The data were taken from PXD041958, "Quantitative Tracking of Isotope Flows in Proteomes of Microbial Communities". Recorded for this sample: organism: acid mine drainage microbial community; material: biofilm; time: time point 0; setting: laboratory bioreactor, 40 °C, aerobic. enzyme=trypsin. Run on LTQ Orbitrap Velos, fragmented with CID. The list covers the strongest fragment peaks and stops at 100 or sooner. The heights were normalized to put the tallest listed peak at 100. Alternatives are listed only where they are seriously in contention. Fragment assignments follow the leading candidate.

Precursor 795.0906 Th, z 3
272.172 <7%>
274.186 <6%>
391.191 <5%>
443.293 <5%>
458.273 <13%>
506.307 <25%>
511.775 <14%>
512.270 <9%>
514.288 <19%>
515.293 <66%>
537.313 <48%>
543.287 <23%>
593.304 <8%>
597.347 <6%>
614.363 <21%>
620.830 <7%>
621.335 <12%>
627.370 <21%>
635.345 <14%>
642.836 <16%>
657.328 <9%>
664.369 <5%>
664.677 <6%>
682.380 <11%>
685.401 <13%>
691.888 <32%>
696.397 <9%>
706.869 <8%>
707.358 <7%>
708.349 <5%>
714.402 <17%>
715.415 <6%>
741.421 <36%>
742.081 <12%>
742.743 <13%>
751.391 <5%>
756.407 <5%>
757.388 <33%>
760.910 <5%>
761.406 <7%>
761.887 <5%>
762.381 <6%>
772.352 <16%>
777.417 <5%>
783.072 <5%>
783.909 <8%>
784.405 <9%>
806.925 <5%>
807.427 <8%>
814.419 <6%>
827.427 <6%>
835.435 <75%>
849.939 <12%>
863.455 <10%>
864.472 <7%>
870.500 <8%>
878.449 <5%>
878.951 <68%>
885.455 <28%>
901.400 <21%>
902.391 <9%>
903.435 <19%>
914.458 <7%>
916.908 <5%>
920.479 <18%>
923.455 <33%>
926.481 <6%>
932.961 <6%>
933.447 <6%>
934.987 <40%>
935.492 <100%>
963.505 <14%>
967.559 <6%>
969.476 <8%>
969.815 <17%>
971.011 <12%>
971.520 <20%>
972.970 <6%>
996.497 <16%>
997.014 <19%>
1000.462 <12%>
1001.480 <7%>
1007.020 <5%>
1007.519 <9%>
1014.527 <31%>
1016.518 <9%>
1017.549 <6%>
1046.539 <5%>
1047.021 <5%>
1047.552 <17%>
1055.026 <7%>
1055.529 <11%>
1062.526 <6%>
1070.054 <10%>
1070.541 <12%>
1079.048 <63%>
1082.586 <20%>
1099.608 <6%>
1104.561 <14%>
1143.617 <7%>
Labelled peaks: 272.17 y2, 458.27 y4, 511.78 y10(2+), 514.29 b5, 515.29 y5, 593.30 y11(2+), 614.36 y6, 627.37 b6, 642.84 y12(2+), 685.40 y7, 696.40 b7-H2O, 706.87 y13(2+), 714.40 b7, 757.39 y14(2+), 806.93 y15(2+), 807.43 y15(2+)+i, 814.42 b15(2+), 835.44 y16(2+), 849.94 b16(2+), 870.50 b9, 878.95 y17(2+), 885.46 b17(2+), 926.48 b18-NH3(2+), 934.99 b18(2+), 935.49 y18(2+), 963.51 b19(2+), 971.01 y19(2+), 971.52 y19(2+)+i, 1007.02 b20(2+), 1007.52 b20(2+)+i, 1014.53 y20(2+), 1047.55 b21-H2O(2+), 1070.05 y21-H2O(2+), 1070.54 y21-NH3(2+), 1079.05 y21(2+), 1099.61 b11
Proposed peptides:
* ILESALSGVTQVYHQ(deam)AAVGSVPR, very likely
Formula: C105H171N29O34 | Monoisotopic mass: 2382.2543 Da | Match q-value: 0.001